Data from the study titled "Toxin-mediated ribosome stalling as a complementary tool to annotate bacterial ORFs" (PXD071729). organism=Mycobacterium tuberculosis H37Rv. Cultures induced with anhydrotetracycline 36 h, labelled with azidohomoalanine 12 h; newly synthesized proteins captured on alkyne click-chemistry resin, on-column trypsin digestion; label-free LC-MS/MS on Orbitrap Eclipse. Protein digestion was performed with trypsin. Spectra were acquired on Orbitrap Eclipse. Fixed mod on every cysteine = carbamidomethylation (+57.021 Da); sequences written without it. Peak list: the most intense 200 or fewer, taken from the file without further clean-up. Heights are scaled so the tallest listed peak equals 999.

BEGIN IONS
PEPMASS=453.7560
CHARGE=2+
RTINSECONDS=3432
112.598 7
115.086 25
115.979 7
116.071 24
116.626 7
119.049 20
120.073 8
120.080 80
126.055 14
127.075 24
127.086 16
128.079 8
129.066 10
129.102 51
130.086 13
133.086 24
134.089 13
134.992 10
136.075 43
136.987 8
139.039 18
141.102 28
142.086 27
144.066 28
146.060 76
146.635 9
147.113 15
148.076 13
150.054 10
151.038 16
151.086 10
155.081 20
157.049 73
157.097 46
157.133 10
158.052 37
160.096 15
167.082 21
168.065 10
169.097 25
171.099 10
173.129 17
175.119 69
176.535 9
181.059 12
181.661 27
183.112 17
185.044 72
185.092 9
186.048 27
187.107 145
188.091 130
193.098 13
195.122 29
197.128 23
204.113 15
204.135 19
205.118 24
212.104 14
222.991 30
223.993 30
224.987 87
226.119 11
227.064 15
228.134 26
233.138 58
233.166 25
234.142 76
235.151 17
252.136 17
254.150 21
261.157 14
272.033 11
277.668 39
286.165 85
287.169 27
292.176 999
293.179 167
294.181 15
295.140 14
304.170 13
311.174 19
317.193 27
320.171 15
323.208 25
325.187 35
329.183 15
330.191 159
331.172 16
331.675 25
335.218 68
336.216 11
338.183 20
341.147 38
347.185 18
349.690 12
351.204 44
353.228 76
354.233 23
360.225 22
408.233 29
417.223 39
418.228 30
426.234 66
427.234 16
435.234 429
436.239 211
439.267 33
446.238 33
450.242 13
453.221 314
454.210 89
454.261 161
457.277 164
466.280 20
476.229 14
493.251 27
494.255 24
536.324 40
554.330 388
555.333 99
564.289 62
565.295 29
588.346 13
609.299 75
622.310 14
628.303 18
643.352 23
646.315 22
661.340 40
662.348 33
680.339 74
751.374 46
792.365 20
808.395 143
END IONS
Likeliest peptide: (-17.03)-QGALPPGVGK (0.99)
PTMs: cyclisation to pyroglutamate on the N-terminus
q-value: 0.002
Protein: Bacterial proteasome activator (bpa, P9WKX3)
Location: 153-162
Neutral mass: 905.497 Da
Annotation: 129.102 -> y1-H2O; 130.086 -> y1-NH3; 147.113 -> y1; 187.107 -> y2-NH3; 204.135 -> y2; 212.104 -> a3; 277.668 -> y6 2+; 360.225 -> y4; 457.277 -> y5; 554.330 -> y6; 555.333 -> y6 isotope
Probably mixed in: VGAAYEAAR (2+), giving 157.097 -> b2; 175.119 -> y1; 228.134 -> b3; 317.193 -> y3; 446.238 -> y4; 609.299 -> y5; 680.339 -> y6; 751.374 -> y7; 808.395 -> y8